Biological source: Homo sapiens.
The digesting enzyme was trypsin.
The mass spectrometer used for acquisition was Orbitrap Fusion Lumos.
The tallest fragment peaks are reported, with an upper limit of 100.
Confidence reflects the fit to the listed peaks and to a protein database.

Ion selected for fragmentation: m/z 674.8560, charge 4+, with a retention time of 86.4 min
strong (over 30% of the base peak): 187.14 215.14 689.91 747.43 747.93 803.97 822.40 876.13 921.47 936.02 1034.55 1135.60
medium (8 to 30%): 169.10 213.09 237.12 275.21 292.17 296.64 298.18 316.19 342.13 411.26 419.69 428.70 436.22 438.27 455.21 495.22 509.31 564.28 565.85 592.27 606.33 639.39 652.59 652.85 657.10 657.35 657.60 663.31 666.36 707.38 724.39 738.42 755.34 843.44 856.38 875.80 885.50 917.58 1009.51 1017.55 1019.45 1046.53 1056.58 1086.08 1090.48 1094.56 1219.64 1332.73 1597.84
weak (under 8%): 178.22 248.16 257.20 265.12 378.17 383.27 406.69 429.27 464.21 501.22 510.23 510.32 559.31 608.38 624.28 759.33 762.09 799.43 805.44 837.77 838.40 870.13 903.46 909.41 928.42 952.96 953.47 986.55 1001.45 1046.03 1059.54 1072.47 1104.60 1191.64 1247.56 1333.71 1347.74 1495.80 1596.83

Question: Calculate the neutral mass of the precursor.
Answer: The value is 2695.395 Da, the product of (m/z − 1.00728) and 4.

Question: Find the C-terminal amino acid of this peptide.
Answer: Lysine, symbol K.

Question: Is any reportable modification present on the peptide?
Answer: No, there is none to report.

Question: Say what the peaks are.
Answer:
275.21: y2
438.27: y3
509.31: y4
608.38: y5
917.58: y8
565.85: y10++
639.39: y11++
689.91: y12++
747.43: y13++
803.97: y14++
885.50: y15++
936.02: y16++
1017.55: y17++
1086.08: y18++
724.39: y18+++
762.09: y19+++
843.44: y21+++
875.80: y22+++
657.10: y22++++
169.10: b2
663.31: b6
464.21: b8++
1090.48: b9
1094.56: b19++
257.20: y2-H2O
738.42: y13-H2O++
909.41: b8-H2O
455.21: b8-H2O++
1072.47: b9-H2O
342.13: int. PDE
383.27: int. VIVA
495.22: int. DELH
592.27: int. PDELH
755.34: int. PDELHY
657.35: y22++++ 13C
657.60: y22++++ 13C2
747.93: y13++ 13C
876.13: y22+++ 13C

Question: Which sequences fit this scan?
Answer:
* APDELHYTYLDTFGRPVIVAYKK, 0.99
Probable second peptide in the scan: TLTIVDTGIGMTK, charge 2, m/z 675.37; its peaks: b2 215.14, y2 248.16, b3 316.19, b4 429.27, y4 436.22, y6 606.33, y7 707.38, y8 822.40, y9 921.47, y10 1034.55, y11 1135.60